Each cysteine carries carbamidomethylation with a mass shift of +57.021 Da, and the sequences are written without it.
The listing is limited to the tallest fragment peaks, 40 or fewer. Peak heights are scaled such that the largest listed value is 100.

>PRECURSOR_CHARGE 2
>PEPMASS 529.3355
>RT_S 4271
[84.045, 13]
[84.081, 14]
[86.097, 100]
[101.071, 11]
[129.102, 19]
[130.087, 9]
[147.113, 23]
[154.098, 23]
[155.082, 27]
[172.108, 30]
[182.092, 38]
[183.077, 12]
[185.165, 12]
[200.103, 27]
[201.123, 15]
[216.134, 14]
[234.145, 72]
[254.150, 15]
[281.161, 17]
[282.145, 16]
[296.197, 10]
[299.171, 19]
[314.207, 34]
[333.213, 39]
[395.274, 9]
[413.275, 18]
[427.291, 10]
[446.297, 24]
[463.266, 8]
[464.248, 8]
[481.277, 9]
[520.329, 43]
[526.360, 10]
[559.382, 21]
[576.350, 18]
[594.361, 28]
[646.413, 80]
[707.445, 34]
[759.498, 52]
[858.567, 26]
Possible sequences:
1) QAVLSLLVSK [99%]
PTMs: none; Calculated mass: 1056.6543 Da; Precursor error: +2.0 ppm; Backbone bonds with an ion: 8 of 9; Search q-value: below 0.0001; Protein: Foldase protein PrsA (prsA, Q8CVC6); Protein's organism: Streptococcus mutans; Observed mass: 1056.656 Da
Peak labels:
- 84.045: imm(Q-NH3)
- 84.081: imm(K-NH3)
- 86.097: imm(L/I)
- 101.071: a1
- 129.102: y1-H2O
- 130.087: y1-NH3
- 147.113: y1
- 172.108: a2
- 182.092: b2-H2O
- 183.077: b2-NH3
- 200.103: b2
- 201.123: int LS
- 216.134: y2-H2O
- 234.145: y2
- 281.161: b3-H2O
- 282.145: b3-NH3
- 296.197: int LSL-H2O
- 299.171: b3
- 314.207: int LSL
- 333.213: y3
- 413.275: int VLSL
- 427.291: int LSLL
- 446.297: y4
- 481.277: b5-H2O
- 520.329: prec-H2O++
- 559.382: y5
- 594.361: b6-H2O
- 646.413: y6
- 707.445: b7-H2O
- 759.498: y7
- 858.567: y8

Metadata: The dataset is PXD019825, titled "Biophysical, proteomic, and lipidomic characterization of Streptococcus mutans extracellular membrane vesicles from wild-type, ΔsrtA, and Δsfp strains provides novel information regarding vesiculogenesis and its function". Sampled organism(s): Streptococcus mutans serotype C. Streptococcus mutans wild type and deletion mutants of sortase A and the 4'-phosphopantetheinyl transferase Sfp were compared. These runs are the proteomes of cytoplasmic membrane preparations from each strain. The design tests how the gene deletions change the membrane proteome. Conditions of this sample: material: cytoplasmic membrane; medium: Terleckyj defined medium; genotype: srtA deletion. Enzymatic digestion was performed using trypsin. Spectra were acquired on Q Exactive HF.